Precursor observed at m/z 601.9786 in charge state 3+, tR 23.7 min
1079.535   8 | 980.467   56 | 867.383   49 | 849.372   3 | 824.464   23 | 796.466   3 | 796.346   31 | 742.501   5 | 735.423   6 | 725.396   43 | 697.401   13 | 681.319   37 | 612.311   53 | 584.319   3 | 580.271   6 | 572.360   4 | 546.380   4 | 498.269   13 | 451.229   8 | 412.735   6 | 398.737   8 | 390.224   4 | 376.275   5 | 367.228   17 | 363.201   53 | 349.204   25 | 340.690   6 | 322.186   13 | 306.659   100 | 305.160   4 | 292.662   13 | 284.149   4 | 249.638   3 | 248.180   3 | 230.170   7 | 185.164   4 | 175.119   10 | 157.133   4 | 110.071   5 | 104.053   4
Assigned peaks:
  175.119 y1 +R
  322.186 y2 +F
  451.229 y3 +E
  580.271 y4 +E
  681.319 y5 +T
  796.346 y6 +D
  867.383 y7 +A
  980.467 y8 +L
  1079.535 y9 +V
  367.228 b1 +(tmt)-H
  498.269 b2 +M
  249.638 b2 2+
  612.311 b3 +N
  306.659 b3 2+
  725.396 b4 +L
  363.201 b4 2+
  824.464 b5 +V
  412.735 b5 2+
  305.160 y2-NH3
  849.372 y7-H2O
  584.319 a3
  697.401 a4
  796.466 a5
  104.053 imm M
  110.071 imm H
  230.170 whole tag
Suggested sequence: (tmt)-HMNLVLADTEEFR - 99%
PTMs: a TMT 6/10/11-plex tag on the N-terminus
Chemical formula: C76[13C]4H127N20[15N]O24S
Calculated monoisotopic mass: 1802.9188 Da
Intensity explained: 86%
Backbone bonds with an ion: 12 of 12
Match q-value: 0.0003
From protein: Sm protein B (CTHT_0072980, G0SHQ3)
Species: Chaetomium thermophilum
Measured neutral mass: 1802.914 Da
Order not fixed by the main ion series: none

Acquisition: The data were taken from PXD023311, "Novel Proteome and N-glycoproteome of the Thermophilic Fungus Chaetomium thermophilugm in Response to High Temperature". The sample comes from Thermochaetoides thermophila. Recorded for this sample: strain: CGMCC 3.17990; material: mycelium; medium: CCM medium; time: 3 days growth; temperature: 30, 50 and 55 °C mixed in one TMT set; fraction: 12. Digested with trypsin. Instrument and fragmentation method: Q Exactive Plus, HCD.